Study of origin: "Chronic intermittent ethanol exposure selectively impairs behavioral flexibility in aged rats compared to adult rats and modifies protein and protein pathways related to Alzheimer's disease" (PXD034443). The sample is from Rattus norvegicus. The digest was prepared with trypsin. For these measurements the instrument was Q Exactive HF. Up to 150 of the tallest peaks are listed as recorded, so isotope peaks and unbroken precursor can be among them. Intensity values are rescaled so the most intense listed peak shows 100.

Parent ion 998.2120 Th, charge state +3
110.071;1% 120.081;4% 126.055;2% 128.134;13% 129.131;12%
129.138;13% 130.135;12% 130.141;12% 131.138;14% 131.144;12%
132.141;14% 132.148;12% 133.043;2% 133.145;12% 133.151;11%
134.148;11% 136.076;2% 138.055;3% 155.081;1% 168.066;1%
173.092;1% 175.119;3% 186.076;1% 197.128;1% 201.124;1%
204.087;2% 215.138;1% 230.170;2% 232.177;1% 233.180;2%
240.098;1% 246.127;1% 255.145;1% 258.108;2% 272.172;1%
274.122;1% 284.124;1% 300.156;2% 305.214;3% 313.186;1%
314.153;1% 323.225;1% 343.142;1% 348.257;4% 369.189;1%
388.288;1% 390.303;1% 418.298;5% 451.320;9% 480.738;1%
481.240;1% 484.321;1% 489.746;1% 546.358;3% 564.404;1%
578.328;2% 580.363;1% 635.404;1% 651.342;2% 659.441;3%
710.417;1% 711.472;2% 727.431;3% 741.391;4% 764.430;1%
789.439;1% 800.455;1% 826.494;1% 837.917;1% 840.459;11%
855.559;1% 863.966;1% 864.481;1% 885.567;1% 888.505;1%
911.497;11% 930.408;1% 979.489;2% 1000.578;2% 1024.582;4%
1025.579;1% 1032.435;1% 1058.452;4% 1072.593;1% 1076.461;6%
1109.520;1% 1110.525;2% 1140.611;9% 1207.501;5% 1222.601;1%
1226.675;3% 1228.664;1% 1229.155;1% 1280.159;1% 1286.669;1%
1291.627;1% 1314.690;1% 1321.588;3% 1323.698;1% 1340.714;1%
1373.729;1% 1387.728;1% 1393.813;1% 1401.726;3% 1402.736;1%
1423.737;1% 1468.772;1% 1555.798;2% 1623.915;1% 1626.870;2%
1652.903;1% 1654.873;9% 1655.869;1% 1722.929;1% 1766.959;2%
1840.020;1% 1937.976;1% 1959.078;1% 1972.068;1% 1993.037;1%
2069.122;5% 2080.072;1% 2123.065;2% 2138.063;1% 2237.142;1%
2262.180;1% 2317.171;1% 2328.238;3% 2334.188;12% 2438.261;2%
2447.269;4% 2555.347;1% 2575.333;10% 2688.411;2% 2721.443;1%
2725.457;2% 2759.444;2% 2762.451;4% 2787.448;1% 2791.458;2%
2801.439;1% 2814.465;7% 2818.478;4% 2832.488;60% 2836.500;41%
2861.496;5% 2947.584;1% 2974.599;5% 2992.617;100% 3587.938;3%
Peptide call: no peptide assigned
Measured neutral mass: 2991.614 Da